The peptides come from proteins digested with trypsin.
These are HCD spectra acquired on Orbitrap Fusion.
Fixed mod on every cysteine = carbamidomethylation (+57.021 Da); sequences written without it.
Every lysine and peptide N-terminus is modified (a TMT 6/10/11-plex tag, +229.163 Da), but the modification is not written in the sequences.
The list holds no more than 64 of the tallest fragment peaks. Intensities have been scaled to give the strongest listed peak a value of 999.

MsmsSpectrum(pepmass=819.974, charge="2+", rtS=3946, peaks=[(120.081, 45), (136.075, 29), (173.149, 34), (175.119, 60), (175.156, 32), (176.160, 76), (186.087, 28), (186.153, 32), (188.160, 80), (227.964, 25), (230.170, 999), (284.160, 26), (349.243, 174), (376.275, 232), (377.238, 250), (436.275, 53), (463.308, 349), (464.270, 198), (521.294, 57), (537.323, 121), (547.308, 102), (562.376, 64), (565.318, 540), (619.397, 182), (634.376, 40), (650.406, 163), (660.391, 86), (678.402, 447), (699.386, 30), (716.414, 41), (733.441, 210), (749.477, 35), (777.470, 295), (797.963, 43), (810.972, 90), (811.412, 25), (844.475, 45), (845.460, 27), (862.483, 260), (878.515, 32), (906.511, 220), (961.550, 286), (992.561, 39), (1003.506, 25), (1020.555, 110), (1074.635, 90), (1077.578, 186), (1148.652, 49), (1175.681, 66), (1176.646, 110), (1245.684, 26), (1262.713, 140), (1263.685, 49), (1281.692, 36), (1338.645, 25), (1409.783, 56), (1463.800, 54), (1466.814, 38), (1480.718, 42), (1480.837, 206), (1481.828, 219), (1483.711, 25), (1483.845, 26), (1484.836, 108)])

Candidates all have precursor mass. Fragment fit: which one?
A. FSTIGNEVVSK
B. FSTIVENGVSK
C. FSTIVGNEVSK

FSTIVENGVSK, candidate B.

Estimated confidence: 99%
Explained peaks:
120.081	imm F
230.170	tag ion
349.243	a1
376.275	y1
377.238	b1
436.275	a2
463.308	y2
464.270	b2
537.323	a3
547.308	b3-H2O
562.376	y3
565.318	b3
619.397	y4
650.406	a4
660.391	b4-H2O
678.402	b4
716.414	y5-NH3
733.441	y5
749.477	a5
777.470	b5
810.972	prec-H2O^2
844.475	y6-H2O
845.460	y6-NH3
862.483	y6
878.515	a6
906.511	b6
961.550	y7
992.561	a7
1020.555	b7
1074.635	y8
1077.578	b8
1148.652	a9
1175.681	y9
1176.646	b9
1262.713	y10
1263.685	b10